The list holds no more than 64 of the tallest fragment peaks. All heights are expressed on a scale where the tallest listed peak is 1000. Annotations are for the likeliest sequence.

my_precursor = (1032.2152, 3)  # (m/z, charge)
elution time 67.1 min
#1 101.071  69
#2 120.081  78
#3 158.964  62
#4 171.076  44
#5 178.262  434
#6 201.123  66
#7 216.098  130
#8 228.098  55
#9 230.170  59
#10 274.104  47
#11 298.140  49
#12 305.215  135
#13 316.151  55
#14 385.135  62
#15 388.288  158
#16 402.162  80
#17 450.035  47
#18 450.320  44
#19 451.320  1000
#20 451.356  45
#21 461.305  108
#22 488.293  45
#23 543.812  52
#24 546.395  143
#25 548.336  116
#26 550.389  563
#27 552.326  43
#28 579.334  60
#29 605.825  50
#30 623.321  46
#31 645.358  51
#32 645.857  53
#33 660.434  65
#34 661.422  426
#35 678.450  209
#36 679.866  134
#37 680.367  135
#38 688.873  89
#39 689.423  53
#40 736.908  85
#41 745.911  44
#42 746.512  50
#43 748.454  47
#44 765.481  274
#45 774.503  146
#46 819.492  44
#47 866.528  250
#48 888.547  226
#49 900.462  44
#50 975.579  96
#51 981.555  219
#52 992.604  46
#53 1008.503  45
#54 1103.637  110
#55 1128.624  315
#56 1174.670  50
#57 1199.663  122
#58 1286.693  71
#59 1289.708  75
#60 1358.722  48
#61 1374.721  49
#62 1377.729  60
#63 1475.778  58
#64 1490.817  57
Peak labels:
y1: 451.320
y2: 550.389
y3: 678.450
y4: 765.481
y5: 866.528
y6: 981.555
y7: 1128.624
y8: 1199.663
y9: 1286.693
b2: 546.395
b3: 661.422
b4: 774.503
b5: 888.547
b6: 975.579
b6 2+: 488.293
b7: 1103.637
b7 2+: 552.326
b8: 1174.670
b9: 1289.708
b9 2+: 645.358
b10 2+: 688.873
y3-H2O: 660.434
y4-NH3: 748.454
b7-NH3 2+: 543.812
b8-NH3 2+: 579.334
b10-H2O: 1358.722
b10-H2O 2+: 679.866
b10-NH3 2+: 680.367
b11-NH3 2+: 736.908
a4: 746.512
int. SL: 201.123
int. SQ: 216.098
int. ADS: 274.104
int. DSL-H2O: 298.140
int. DSL: 316.151
int. SQAD: 402.162
int. K(+304.21)D: 548.336
immonium Q: 101.071
immonium F: 120.081
intact tag: 305.215
b9 2+ 13C: 645.857
Proposed sequence: LK(+304.21)DLNSQADSLMTSSAFDTSQVK(+304.21) (confidence 0.99)
Modified residues: a TMTpro tag on K2 and a TMTpro tag on K23 | Monoisotopic mass: 3093.6149 Da | Intensity explained: 78% | Bonds covered: 18 of 22 | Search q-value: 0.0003 | Source protein: Spectrin alpha chain, non-erythrocytic 1 (Sptan1, P16546) | Observed mass: 3093.624 Da

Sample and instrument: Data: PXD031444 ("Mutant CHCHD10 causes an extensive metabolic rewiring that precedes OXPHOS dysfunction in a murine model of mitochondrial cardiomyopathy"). Biological source: Mus musculus. Conditions of this sample: material: heart. The protein sample was treated with trypsin for digestion. Acquisition details: instrument Orbitrap Fusion Lumos, fragmentation HCD.